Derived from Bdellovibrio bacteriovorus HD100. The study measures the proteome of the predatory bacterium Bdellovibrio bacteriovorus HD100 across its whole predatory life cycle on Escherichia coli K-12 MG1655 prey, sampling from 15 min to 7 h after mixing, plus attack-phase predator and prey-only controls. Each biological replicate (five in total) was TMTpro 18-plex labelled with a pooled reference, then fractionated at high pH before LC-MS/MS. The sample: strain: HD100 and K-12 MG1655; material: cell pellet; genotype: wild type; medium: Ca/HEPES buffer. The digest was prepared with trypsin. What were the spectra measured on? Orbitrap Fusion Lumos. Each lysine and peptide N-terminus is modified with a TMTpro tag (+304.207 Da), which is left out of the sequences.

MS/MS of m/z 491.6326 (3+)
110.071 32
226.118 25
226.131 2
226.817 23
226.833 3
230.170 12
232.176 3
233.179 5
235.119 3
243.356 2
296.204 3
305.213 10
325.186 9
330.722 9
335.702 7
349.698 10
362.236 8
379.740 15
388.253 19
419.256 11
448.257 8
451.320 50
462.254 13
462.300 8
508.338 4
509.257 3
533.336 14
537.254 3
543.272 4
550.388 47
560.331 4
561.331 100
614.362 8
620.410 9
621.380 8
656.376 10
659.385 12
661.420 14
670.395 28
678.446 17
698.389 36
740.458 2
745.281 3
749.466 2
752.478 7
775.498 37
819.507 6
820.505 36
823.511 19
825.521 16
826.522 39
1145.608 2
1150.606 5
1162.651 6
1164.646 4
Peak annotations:
110.071,H immonium
226.118,PQ internal
235.119,HP internal
305.213,intact tag
325.186,PQV internal
349.698,b4 2+
379.740,y4-NH3 2+
388.253,y4 2+
419.256,b1
451.320,y1
462.254,b6 2+
462.300,a2
533.336,a3
550.388,y2
561.331,b3
661.420,y3-NH3
670.395,a4
678.446,y3
698.389,b4
775.498,y4
Proposed peptide: NAAHPQVK [almost certain, 99%]
Chemical formula: C53[13C]14H111N15[15N]4O17; Precursor mass error: +0.2 ppm; Matched intensity: 63%; Bonds covered: 6 of 7; Protein match: Glutamate synthase (glt, Q6MKY5); Protein's organism: Bdellovibrio bacteriovorus; Observed mass: 1471.876 Da; Order not shown by the fragments: none